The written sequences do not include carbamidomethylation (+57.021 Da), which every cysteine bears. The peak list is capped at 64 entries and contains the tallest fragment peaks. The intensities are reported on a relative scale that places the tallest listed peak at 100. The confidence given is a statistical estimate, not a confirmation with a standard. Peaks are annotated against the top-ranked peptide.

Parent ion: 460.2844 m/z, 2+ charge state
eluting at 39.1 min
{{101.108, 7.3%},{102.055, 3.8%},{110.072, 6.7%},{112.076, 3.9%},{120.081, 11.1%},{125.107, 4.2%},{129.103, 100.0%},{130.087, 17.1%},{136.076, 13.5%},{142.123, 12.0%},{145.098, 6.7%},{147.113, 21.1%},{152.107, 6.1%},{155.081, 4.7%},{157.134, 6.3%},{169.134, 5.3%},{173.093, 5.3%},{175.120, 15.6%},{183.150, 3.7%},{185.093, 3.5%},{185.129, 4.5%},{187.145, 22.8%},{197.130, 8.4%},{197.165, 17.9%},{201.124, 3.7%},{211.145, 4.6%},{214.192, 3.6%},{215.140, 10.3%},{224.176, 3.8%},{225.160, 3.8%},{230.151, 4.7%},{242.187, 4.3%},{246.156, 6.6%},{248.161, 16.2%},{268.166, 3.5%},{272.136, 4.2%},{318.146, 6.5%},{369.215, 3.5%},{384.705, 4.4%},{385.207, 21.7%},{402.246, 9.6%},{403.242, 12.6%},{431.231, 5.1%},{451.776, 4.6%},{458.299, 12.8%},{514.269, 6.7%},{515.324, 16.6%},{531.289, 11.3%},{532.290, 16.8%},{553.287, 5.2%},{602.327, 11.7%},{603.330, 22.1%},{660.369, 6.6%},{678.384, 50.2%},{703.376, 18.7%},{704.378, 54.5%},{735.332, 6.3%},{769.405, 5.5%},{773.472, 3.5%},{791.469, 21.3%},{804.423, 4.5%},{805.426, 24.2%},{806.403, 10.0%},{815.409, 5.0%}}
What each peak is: {"a(1)": 101.108, "y(1)-H2O": 129.103, "y(1)-NH3": 130.087, "imm(Y)": 136.076, "y(1)": 147.113, "a(2)": 214.192, "b(2)-H2O": 224.176, "b(2)-NH3": 225.160, "y(2)-H2O": 230.151, "b(2)": 242.187, "y(2)": 248.161, "internal GPL": 268.166, "internal YGP": 318.146, "internal GPLT": 369.215, "internal IYGP": 431.231, "prec-NH3++": 451.776, "y(4)": 458.299, "y(5)": 515.324, "y(6)-H2O": 660.369, "y(6)": 678.384, "y(7)": 791.469}
Sequence: KIYGPLTK - 0.99
Elemental formula: C44H74N10O11 | Error: +0.4 ppm | Matched intensity: 43% | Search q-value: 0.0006 | Precursor neutral mass: 918.554 Da
Apparently also in the isolation window: LTTAELNR [z=2] - y(1) 175.120, b(2) 215.140, y(3) 402.246, y(4) 531.289, y(5) 602.327, y(6) 703.376, y(7) 804.423

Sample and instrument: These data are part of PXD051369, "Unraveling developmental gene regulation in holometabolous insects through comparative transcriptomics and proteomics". Taxonomy: Bombyx mori. The sample: material: whole animal; time: pupa, day 3 post-pupation; stage: pupa. Digested with trypsin. MS instrument: Orbitrap Exploris 480 | fragmentation: HCD.